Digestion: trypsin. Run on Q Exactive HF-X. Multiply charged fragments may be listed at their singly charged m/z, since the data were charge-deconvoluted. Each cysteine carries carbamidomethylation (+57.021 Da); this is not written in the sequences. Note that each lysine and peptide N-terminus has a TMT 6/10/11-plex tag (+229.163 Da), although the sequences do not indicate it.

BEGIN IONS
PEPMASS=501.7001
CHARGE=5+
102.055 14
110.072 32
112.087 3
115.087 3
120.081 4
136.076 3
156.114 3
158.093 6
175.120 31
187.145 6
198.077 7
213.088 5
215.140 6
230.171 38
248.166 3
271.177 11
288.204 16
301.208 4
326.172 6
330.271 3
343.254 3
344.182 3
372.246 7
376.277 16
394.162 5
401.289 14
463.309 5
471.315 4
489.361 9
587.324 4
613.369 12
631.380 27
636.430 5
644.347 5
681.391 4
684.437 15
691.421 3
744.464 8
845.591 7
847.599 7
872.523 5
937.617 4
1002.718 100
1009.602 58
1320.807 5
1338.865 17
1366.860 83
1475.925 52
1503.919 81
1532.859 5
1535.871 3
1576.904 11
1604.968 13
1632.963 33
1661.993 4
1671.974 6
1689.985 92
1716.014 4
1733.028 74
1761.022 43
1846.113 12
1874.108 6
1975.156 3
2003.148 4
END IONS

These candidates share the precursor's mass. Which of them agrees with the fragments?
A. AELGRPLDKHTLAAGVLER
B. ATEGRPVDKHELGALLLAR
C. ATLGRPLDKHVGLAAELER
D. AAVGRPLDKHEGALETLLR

D, peptide AAVGRPLDKHEGALETLLR.

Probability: 0.99
Peak labels:
- 1689.985: b(12)
- 1366.860: b(9)
- 1503.919: b(10)
- 1733.028: a(13)
- 1009.602: b(8)
- 1475.925: a(10)
- 1761.022: b(13)
- 230.171: whole tag
- 1632.963: b(11)
- 110.072: Imm-H
- 175.120: y(1)
- 631.380: y(5)
- 1338.865: a(9)
- 288.204: y(2)
- 684.437: b(5)
- 102.055: Imm-E
- 401.289: y(3)
- 1604.968: a(11)
- 1846.113: a(14)
- 613.369: y(5)-H2O
- 271.177: y(2)-NH3
- 744.464: y(6)
- 372.246: b(2)
- 1874.108: b(14)
- 215.140: internal TL
- 158.093: y(1)-NH3
- 187.145: internal TL-CO
- 1671.974: b(12)-H2O
- 326.172: internal PLD
- 872.523: y(8)
- 301.208: b(1)
- 471.315: b(3)
- 2003.148: b(15)
- 1661.993: a(12)
- 681.391: internal KHEG
- 1975.156: a(15)
- 344.182: internal LET
- 112.087: Imm-R-NH3